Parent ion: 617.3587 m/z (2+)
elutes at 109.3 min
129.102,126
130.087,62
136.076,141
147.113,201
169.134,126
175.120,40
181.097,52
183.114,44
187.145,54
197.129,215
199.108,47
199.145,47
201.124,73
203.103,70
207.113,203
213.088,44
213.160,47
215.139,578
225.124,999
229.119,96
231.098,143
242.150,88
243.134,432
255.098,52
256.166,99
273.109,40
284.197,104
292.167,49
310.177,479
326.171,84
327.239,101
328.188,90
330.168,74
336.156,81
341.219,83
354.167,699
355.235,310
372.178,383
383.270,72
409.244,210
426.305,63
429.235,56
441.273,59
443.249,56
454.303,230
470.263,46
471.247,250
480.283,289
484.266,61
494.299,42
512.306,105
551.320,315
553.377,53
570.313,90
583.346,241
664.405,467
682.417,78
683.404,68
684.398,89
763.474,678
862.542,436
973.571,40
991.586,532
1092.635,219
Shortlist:
#1 (ac)-VTEVVLAAVYK (prob. 85%)
Mods: acetylation on the N-terminus | Theoretical neutral mass: 1232.7016 Da | Error: +1.0 ppm | Intensity explained: 80% | Bonds covered: 10 of 10 | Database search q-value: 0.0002 | Measured neutral mass: 1232.703 Da
Peak labels: b2-H2O (225.124), b3-H2O (354.167), y7 (763.474), a2 (215.139), y9 (991.586), y2 (310.177), y6 (664.405), y8 (862.542), b2 (243.134), b3 (372.178), y5 (551.320), int VLAA (355.235), y4 (480.283), b4 (471.247), y10 (1092.635), y3 (409.244), y1 (147.113), int TE (231.098), imm. Y (136.076), y1-H2O (129.102), int VLA (284.197), int LAA (256.166), int EV (229.119), int EVV (328.188), b5 (570.313), int AAV (242.150), int TEV (330.168), int EV-CO (201.124), int TE-CO (203.103), b6 (683.404), y1-NH3 (130.087), int EVVL (441.273), a4 (443.249), int TEVV (429.235), y2-H2O (292.167), int VL (213.160), int VV (199.145), int TE-H2O (213.088), y9-H2O (973.571)

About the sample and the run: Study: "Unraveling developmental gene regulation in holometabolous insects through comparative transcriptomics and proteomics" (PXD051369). Sample from Bombyx mori. Sample conditions: material: whole animal; time: pupa, day 3 post-pupation; stage: pupa. Digest: trypsin. The instrument in this experiment was Orbitrap Exploris 480; ions were fragmented by HCD.